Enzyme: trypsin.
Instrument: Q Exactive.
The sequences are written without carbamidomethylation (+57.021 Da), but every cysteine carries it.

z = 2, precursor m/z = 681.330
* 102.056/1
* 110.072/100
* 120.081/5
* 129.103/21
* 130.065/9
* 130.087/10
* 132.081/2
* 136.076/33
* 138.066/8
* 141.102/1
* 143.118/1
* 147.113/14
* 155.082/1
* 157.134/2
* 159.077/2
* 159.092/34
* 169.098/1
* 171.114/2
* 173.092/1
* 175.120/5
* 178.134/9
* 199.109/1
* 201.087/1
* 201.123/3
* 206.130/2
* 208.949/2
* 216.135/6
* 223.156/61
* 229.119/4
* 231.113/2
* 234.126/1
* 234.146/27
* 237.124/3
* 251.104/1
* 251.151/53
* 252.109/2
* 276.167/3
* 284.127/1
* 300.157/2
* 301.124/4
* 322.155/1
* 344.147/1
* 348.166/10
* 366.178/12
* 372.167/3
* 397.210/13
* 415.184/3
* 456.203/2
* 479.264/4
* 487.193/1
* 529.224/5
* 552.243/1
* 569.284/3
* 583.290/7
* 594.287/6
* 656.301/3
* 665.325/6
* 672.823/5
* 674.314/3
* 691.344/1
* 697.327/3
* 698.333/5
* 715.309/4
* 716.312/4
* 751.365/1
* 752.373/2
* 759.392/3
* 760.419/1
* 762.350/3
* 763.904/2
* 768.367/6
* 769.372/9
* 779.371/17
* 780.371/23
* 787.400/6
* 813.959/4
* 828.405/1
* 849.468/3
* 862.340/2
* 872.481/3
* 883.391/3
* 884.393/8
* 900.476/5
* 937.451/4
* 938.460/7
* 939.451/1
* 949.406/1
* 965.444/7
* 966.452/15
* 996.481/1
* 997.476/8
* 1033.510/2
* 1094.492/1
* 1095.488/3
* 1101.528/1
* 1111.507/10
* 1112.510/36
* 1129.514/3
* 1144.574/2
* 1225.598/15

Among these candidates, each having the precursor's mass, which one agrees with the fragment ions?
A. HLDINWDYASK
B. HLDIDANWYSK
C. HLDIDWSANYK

The answer is B.

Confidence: firm, 99%
What each peak is: y1 (147.113) | y2 (234.146) | y3 (397.210) | y4 (583.290) | y5 (697.327) | y6 (768.367) | y7 (883.391) | y8 (996.481) | y9 (1111.507) | b2 (251.151) | b3 (366.178) | b4 (479.264) | b5 (594.287) | b6 (665.325) | b7 (779.371) | b8 (965.444) | y1-18 (129.103) | y1-17 (130.087) | y2-18 (216.135) | y9-17 (1094.492) | b3-18 (348.166) | b7-17 (762.350) | a2 (223.156) | a8 (937.451) | p-17(2+) (672.823) | int LD-28 (201.123) | int LD (229.119) | int YS (251.104) | int IDA (300.157) | int DID (344.147) | int ANW (372.167) | int DIDA (415.184) | int DANW (487.193) | H immonium (110.072) | Y immonium (136.076) | W immonium (159.092)